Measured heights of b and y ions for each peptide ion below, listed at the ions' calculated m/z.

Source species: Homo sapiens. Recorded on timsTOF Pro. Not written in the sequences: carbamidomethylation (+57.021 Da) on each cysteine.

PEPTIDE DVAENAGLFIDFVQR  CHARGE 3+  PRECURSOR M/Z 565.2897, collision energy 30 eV
1094.60 ... 2153 = y9 / 924.49 ... 3691 = y7 / 777.43 ... 5947 = y6 / 770.37 ... 3999 = b8 / 664.34 ... 10000 = y5 / 657.28 ... 1743 = b7 /
600.26 ... 2307 = b6 / 549.31 ... 6001 = y4 / 529.23 ... 4102 = b5 / 462.75 ... 3845 = y7++ / 415.18 ... 4768 = b4 / 402.25 ... 5078 = y3 /
389.22 ... 4409 = y6++

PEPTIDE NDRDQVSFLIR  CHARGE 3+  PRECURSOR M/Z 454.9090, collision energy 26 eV
977.54 ... 1299 = y8 / 815.36 ... 2629 = b7 / 734.46 ... 2793 = y6 / 728.33 ... 1039 = b6 / 635.39 ... 10000 = y5 / 629.26 ... 5942 = b5 /
624.84 ... 2240 = y10++ / 567.32 ... 3083 = y9++ / 548.36 ... 5615 = y4 / 501.21 ... 6689 = b4 / 408.19 ... 2825 = b7++ / 401.29 ... 2922 = y3 /
386.18 ... 2598 = b3 / 288.20 ... 2891 = y2 / 274.68 ... 1364 = y4++

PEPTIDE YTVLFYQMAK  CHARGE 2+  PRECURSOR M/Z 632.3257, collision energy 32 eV
1100.58 ... 1428 = y9 / 999.53 ... 10000 = y8 / 900.46 ... 2476 = y7 / 787.40 ... 2333 = b6 / 787.38 ... 5859 = y6 / 640.31 ... 7573 = y5 /
624.34 ... 4094 = b5 / 477.27 ... 2428 = b4 / 477.25 ... 1666 = y4 / 364.19 ... 3428 = b3 / 349.19 ... 5620 = y3 / 265.12 ... 8237 = b2 /
218.15 ... 5381 = y2

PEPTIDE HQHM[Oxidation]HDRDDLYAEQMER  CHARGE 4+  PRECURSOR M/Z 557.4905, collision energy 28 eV
926.40 ... 2134 = y7 / 832.85 ... 4084 = b13++ / 768.33 ... 6035 = b12++ / 763.34 ... 10000 = y6 / 732.81 ... 6953 = b11++ / 692.30 ... 7744 = y5 /
687.28 ... 8965 = b5 / 651.28 ... 6890 = b10++ / 594.73 ... 7803 = b9++ / 563.26 ... 9512 = y4 / 550.22 ... 4634 = b4 / 435.20 ... 5425 = y3 /
382.17 ... 5425 = y6++ / 344.14 ... 3599 = b5++ / 304.16 ... 4817 = y2 / 275.61 ... 10000 = b4++

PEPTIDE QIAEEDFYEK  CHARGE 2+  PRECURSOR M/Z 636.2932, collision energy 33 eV
1143.52 ... 1339 = y9 / 1125.47 ... 3662 = b9 / 1030.44 ... 5986 = y8 / 996.43 ... 1654 = b8 / 959.40 ... 5039 = y7 / 833.37 ... 1614 = b7 /
830.36 ... 3623 = y6 / 701.31 ... 2086 = y5 / 686.30 ... 3582 = b6 / 586.29 ... 10000 = y4 / 442.23 ... 1812 = b4 / 439.22 ... 7207 = y3 /
313.19 ... 2244 = b3 / 276.16 ... 3188 = y2 / 242.15 ... 3857 = b2

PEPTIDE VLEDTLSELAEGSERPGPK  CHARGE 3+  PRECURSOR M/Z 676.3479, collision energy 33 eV
1356.68 ... 5024 = y13 / 1140.60 ... 1047 = y11 / 1027.52 ... 1937 = y10 / 1000.52 ... 2512 = b9 / 964.48 ... 3403 = y18++ / 956.48 ... 1361 = y9 /
907.94 ... 10000 = y17++ / 887.44 ... 4451 = b8 / 843.42 ... 9897 = y16++ / 827.44 ... 8691 = y8 / 785.91 ... 576 = y15++ / 770.42 ... 681 = y7 /
735.38 ... 3142 = y14++ / 683.38 ... 4817 = y6 / 678.84 ... 3560 = y13++ / 671.36 ... 4031 = b6 / 635.33 ... 5757 = y12++ / 570.80 ... 5967 = y11++ /
558.28 ... 3247 = b5 / 554.34 ... 4922 = y5 / 514.26 ... 4241 = y10++ / 457.23 ... 5078 = b4 / 398.24 ... 3508 = y4 / 342.20 ... 2722 = b3 /
342.20 ... 4031 = y6++ / 301.19 ... 3142 = y3 / 213.16 ... 3821 = b2

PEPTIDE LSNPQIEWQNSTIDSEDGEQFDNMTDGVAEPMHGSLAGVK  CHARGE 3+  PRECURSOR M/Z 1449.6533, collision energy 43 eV
1626.21 ... 1598 = y31++ / 1195.54 ... 10000 = y23++ / 1038.48 ... 4023 = y20++ / 996.53 ... 2130 = y10 / 968.48 ... 4971 = b8 / 782.40 ... 4023 = b7 /
676.85 ... 1065 = y14++ / 653.36 ... 4614 = b6 / 648.34 ... 5801 = y13++ / 598.81 ... 4675 = y12++ / 540.28 ... 4734 = b5 / 498.77 ... 7217 = y10++ /
412.22 ... 4023 = b4

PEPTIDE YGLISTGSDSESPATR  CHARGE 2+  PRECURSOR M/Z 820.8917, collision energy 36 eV
1307.61 ... 1940 = y13 / 1197.53 ... 2886 = b12 / 1194.52 ... 2637 = y12 / 1107.49 ... 2090 = y11 / 1006.44 ... 3035 = y10 / 949.42 ... 2488 = y9 /
894.42 ... 3481 = b9 / 862.39 ... 4678 = y8 / 747.36 ... 1791 = y7 / 660.33 ... 3931 = y6 / 635.34 ... 5176 = b6 / 534.29 ... 4875 = b5 /
531.29 ... 2737 = y5 / 447.26 ... 10000 = b4 / 444.26 ... 5425 = y4 / 334.18 ... 4280 = b3 / 221.09 ... 7461 = b2

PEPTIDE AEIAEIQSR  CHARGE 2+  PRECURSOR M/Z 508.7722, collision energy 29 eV
816.46 ... 4324 = y7 / 703.37 ... 10000 = y6 / 632.34 ... 8921 = y5 / 503.29 ... 1802 = y4 / 390.21 ... 3965 = y3 / 385.21 ... 8828 = b4 /
314.17 ... 6758 = b3

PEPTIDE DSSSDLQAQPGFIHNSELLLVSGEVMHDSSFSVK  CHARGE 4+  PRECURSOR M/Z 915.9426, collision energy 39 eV
1322.60 ... 4385 = y12 / 1089.54 ... 965 = y20++ / 1037.47 ... 5527 = y9 / 1020.49 ... 8071 = b19++ / 932.40 ... 10000 = b9 / 906.43 ... 5703 = y8 /
811.40 ... 1754 = y15++ / 804.34 ... 5879 = b8 / 754.86 ... 10000 = y14++ / 733.30 ... 6230 = b7 / 705.32 ... 6665 = y13++ / 654.35 ... 1930 = y6 /
605.24 ... 7368 = b6 / 519.24 ... 8599 = y9++ / 492.16 ... 8247 = b5 / 290.10 ... 5000 = b3

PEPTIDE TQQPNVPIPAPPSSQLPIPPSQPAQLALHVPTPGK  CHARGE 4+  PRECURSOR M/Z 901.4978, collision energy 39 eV
1543.86 ... 1766 = y15 / 1328.77 ... 1692 = y13 / 1230.68 ... 2180 = y24++ / 1138.64 ... 3308 = y22++ / 1046.56 ... 2820 = b10 / 1032.62 ... 2520 = y10 /
975.53 ... 1504 = b9 / 974.55 ... 2896 = y19++ / 919.54 ... 2030 = y9 / 878.47 ... 2668 = b8 / 869.49 ... 10000 = y17++ / 820.96 ... 2708 = y16++ /
765.39 ... 3459 = b7 / 735.41 ... 2294 = y7 / 668.34 ... 8535 = b6 / 664.89 ... 3496 = y13++ / 598.36 ... 3420 = y6 / 580.84 ... 3345 = y11++ /
569.27 ... 4172 = b5 / 516.81 ... 2744 = y10++ / 499.29 ... 1015 = y5 / 455.22 ... 2708 = b4 / 358.17 ... 3909 = b3 / 301.19 ... 3196 = y3 /
230.11 ... 2744 = b2

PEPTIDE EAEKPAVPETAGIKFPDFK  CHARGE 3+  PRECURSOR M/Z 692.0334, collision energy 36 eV
1349.71 ... 3940 = y12 / 1123.61 ... 3347 = y10 / 1123.56 ... 2161 = b11 / 1052.53 ... 2076 = b10 / 1022.57 ... 2161 = y9 / 964.49 ... 3052 = b18++ /
951.53 ... 1737 = y8 / 951.48 ... 1823 = b9 / 937.51 ... 2925 = y17++ / 894.51 ... 2668 = y7 / 890.96 ... 5889 = b17++ / 822.44 ... 1187 = b8 /
808.94 ... 5889 = y15++ / 781.42 ... 5425 = y6 / 725.38 ... 6694 = b7 / 724.89 ... 3135 = y13++ / 675.36 ... 6650 = y12++ / 653.33 ... 7544 = y5 /
626.31 ... 2881 = b6 / 590.80 ... 6060 = b12++ / 562.31 ... 3433 = y10++ / 555.28 ... 2288 = b5 / 511.79 ... 4534 = y9++ / 506.26 ... 10000 = y4 /
476.27 ... 3728 = y8++ / 458.22 ... 2668 = b4 / 409.21 ... 6523 = y3 / 330.13 ... 5298 = b3 / 327.17 ... 2288 = y5++ / 294.18 ... 4661 = y2

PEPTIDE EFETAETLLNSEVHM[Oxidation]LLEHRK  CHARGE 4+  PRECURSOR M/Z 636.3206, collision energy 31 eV
1178.65 ... 3965 = y9 / 1079.58 ... 3784 = y8 / 983.01 ... 6758 = y16++ / 942.52 ... 4685 = y7 / 921.42 ... 3784 = b8 / 867.97 ... 9819 = y14++ /
811.43 ... 8560 = y13++ / 795.48 ... 7568 = y6 / 754.89 ... 8286 = y12++ / 707.29 ... 8018 = b6 / 697.86 ... 4866 = y11++ / 682.40 ... 5767 = y5 /
654.35 ... 7568 = y10++ / 589.83 ... 8379 = y9++ / 578.25 ... 8921 = b5 / 569.32 ... 10000 = y4 / 507.21 ... 991 = b4 / 440.27 ... 7749 = y3 /
406.16 ... 6846 = b3 / 277.12 ... 5493 = b2